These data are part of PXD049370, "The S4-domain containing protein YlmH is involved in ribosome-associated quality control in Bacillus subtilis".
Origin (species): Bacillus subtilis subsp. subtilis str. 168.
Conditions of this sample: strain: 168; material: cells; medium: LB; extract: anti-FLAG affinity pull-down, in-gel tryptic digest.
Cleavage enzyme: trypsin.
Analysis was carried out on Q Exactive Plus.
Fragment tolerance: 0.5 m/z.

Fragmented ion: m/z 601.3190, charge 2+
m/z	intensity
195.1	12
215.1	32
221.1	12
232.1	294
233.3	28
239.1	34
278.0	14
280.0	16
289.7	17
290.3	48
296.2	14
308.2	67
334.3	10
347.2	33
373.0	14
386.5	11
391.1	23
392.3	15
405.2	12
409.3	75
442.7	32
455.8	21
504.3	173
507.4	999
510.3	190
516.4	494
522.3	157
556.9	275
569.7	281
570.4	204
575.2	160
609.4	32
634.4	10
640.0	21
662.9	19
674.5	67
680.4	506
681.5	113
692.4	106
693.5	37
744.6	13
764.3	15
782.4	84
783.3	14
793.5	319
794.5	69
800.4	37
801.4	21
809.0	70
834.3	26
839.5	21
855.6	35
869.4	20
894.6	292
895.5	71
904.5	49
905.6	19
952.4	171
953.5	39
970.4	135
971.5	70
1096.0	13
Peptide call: IGHTIAVYDGR (99%)
Modified residues: none; Molecular formula: C53H84N16O16; Error: -1.4 ppm; Bonds covered: 8 of 10; Protein match: Small ribosomal subunit protein uS19 (rpsS, P21476); Neutral mass: 1200.623 Da; Stretches of unproven order: I1-G2, G10-R11
Fragment ions: {"232.1": "y2", "347.2": "y3", "510.3": "y4", "609.4": "y5", "680.4": "y6", "793.5": "y7", "894.6": "y8", "516.4": "y9^2+", "308.2": "b3", "409.3": "b4", "522.3": "b5", "692.4": "b7", "855.6": "b8", "970.4": "b9", "215.1": "y2-17", "507.4": "y9-18^2+", "290.3": "b3-18", "391.1": "b4-18", "504.3": "b5-18", "575.2": "b6-18", "674.5": "b7-18", "952.4": "b9-18", "681.5": "y6 isotope", "693.5": "b7 isotope", "794.5": "y7 isotope", "895.5": "y8 isotope", "971.5": "b9 isotope"}